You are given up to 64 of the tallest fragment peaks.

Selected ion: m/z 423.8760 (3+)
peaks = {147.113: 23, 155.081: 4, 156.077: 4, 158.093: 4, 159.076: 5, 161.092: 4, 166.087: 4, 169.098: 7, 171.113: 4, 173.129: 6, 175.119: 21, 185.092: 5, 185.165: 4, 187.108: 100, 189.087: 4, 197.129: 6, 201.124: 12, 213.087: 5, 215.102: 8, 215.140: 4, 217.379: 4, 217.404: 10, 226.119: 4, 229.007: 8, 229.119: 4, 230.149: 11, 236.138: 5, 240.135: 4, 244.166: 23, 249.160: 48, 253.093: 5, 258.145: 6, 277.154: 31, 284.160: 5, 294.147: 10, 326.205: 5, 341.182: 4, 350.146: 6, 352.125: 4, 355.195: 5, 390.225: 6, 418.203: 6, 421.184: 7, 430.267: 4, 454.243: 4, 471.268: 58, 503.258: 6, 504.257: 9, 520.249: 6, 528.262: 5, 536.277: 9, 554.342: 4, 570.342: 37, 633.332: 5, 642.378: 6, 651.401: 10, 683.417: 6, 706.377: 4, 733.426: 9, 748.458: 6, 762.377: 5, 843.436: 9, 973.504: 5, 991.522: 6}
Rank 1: DVPDHAVLEM[+15.9949]K, probability 99%
Mods: oxidation on M10
Molecular formula: C54H88N14O19S
Monoisotopic mass: 1268.6071 Da
Bond coverage: 6 of 10
Source protein: Heterogeneous nuclear ribonucleoprotein U-like protein 1 (HNRNPUL1, Q9BUJ2)
Protein positions: 552-562
Protein's organism: Homo sapiens
Interpreted peaks: y1 147.113, a2 187.108, b2 215.102, y2-CH4SO 230.149, a3 284.160, y2 294.147, internal PDH 350.146, precursor-NH3+++ 418.203, internal PDHA 421.184, internal PDHAV 520.249, y9++ 528.262, y4 536.277, internal PDHAVL 633.332, y6-CH4SO 642.378, y6 706.377, y7 843.436, y9-CH4SO 991.522

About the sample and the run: Biological source: Homo sapiens. Recorded for this sample: material: cells; extract: streptavidin pull-down of biotinylated proteins. The peptides come from proteins digested with trypsin. Which instrument? Q Exactive HF. Where isotope peaks gave a fragment's charge, it was converted to its singly charged m/z.